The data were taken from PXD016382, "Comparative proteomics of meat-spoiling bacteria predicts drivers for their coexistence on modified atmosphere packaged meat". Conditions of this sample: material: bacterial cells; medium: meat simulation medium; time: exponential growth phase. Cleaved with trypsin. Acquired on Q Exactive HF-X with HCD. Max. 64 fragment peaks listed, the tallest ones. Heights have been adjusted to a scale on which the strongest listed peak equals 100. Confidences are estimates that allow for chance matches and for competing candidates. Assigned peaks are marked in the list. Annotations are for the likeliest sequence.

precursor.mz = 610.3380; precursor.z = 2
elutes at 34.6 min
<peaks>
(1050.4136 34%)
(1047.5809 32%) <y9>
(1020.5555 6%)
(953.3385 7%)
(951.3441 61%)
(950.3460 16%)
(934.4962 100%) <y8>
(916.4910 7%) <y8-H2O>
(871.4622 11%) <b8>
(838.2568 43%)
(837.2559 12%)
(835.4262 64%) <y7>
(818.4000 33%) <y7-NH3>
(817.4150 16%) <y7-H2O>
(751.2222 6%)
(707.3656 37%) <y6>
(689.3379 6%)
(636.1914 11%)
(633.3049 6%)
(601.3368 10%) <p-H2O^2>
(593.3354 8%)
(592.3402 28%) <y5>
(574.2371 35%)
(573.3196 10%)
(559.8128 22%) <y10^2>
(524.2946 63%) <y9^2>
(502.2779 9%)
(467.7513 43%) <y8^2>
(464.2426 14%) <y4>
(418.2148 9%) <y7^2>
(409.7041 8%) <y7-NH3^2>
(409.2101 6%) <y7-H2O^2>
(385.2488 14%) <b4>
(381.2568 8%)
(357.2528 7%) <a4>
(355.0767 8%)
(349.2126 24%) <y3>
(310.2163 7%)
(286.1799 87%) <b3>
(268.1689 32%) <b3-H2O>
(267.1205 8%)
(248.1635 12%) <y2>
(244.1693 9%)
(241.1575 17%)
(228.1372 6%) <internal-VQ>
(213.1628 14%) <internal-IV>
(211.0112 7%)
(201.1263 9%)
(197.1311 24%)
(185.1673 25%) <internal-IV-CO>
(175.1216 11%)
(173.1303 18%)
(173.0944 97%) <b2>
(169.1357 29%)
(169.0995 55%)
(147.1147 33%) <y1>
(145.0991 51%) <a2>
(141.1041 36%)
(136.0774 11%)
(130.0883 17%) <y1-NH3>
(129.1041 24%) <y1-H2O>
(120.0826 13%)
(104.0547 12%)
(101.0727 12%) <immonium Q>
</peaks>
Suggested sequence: TAIVQDKDTTK
Probability correct: 0.99
Molecular formula: C51H90N14O20
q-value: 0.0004
Termini: one end was not made by the enzyme